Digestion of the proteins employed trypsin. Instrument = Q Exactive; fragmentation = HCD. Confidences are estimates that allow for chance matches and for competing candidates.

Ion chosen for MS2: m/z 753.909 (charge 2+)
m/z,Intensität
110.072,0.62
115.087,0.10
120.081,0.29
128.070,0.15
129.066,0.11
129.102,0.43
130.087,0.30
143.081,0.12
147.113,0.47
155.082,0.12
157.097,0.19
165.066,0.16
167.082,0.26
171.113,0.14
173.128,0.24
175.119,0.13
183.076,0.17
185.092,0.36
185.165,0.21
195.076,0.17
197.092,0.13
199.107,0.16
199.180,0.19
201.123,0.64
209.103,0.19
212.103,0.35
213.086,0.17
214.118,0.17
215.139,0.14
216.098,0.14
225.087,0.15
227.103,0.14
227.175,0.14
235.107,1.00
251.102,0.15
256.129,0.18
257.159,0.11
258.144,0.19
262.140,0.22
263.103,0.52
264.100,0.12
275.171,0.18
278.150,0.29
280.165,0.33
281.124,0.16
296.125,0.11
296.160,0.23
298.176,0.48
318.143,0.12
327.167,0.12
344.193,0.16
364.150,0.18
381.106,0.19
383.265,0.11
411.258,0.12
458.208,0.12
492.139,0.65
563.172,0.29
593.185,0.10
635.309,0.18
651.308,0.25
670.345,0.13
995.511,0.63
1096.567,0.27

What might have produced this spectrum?
PSLLTPEVHASLDK
Confidence: near certain
Alternatives: nothing close

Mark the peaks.
147.113: y1, 262.140: y2, 670.345: y6, 995.511: y9, 1096.567: y10, 185.092: b2, 298.176: b3, 411.258: b4, 129.102: y1-H2O, 130.087: y1-NH3, 167.082: b2-H2O, 280.165: b3-H2O, 157.097: a2, 383.265: a4, 110.072: imm H